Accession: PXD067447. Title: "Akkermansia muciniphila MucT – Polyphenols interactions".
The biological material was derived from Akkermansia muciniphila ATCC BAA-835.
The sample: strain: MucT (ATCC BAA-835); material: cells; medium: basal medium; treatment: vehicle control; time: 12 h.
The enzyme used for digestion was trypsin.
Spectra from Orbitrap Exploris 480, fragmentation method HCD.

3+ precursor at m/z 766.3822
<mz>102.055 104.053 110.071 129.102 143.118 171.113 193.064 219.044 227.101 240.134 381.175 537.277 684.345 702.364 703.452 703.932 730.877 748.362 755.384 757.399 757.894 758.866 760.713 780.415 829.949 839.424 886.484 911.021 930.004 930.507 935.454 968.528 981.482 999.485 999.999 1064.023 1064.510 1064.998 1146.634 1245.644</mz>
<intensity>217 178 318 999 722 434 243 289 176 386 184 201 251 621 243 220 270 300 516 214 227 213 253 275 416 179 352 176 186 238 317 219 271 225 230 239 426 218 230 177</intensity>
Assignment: AVEKAQEEFRSGKVVLSMDCA
Est. probability: 90%
Formula: C97H161N27O33S2; Monoisotopic mass: 2296.1192 Da; Intensity explained: 38%; Bonds covered: 9 of 20; Neutral mass: 2296.125 Da; Order not fixed by the main ion series: A1-V2, A5-K13, M18-D19, C20-A21
Assignments: {"143.118": "a2", "171.113": "b2", "829.949": "b15++", "886.484": "b16++", "935.454": "y17++", "780.415": "b14++", "730.877": "b13++", "760.713": "parent-NH3+++", "193.064": "y2", "1064.023": "y19++", "930.507": "b17++ isotope", "999.485": "y18++", "102.055": "E immonium", "930.004": "b17++", "104.053": "M immonium"}